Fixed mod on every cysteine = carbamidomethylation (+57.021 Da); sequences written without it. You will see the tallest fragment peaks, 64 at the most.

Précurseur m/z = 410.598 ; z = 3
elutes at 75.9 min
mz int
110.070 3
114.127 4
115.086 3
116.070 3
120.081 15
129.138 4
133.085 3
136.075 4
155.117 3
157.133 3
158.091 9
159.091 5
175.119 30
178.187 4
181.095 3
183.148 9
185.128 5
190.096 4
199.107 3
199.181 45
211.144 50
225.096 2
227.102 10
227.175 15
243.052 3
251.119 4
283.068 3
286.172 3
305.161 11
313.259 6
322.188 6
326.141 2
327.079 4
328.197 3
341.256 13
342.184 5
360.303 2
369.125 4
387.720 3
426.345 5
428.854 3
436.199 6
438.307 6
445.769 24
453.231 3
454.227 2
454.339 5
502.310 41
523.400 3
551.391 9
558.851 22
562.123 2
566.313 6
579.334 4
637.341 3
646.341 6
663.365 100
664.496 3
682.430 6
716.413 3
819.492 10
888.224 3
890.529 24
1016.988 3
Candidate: ILIAK(me2)PIMFR [fairly high, 90%]
PTMs: dimethylation on K5; Molecular formula: C60H104N14O11S; Calculated monoisotopic mass: 1228.7730 Da; Intensity explained: 76%; Bonds covered: 9 of 9; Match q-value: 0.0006; Species: Mus musculus; Observed mass: 1228.772 Da; Residues the ladder does not order: none
Explained peaks:
- 120.081: Imm-F
- 157.133: internal-IA-28
- 158.091: y1-17
- 175.119: y1
- 183.148: internal-PI-28
- 185.128: internal-IA
- 199.181: a2
- 211.144: internal-PI
- 227.175: b2
- 305.161: y2-17
- 322.188: y2
- 341.256: internal-IAK(me2)
- 342.184: internal-PIM
- 436.199: y3-17
- 438.307: internal-IAK(me2)P
- 445.769: y7^2
- 453.231: y3
- 454.339: internal-LIAK(me2)
- 502.310: y8^2
- 558.851: y9^2
- 566.313: y4
- 646.341: y5-17
- 663.365: y5
- 819.492: y6
- 890.529: y7

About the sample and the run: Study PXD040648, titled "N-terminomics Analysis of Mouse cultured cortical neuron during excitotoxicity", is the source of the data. Taxonomy: Mus musculus. The study asks which neuronal proteins are proteolytically processed during glutamate-induced excitotoxicity, using N-terminomics (TAILS) on cultured mouse cortical neurons. Untreated neurons and neurons treated with 100 µM glutamate, with or without 20 µM calpeptin, for 30 or 240 min were differentially dimethyl-labelled and combined 1:1, in three biological replicates. These runs appear to be fractions of a calpeptin plus glutamate, 240 min, replicate 3 mix. The sample: strain: C57BL/6; material: primary cortical neurons (embryonic, 7 days in vitro); medium: neurobasal medium with B27; extract: N-terminal peptide enrichment (TAILS); fraction: fraction 2. Proteins were proteolysed with trypsin. Spectra from LTQ Orbitrap, fragmentation method HCD.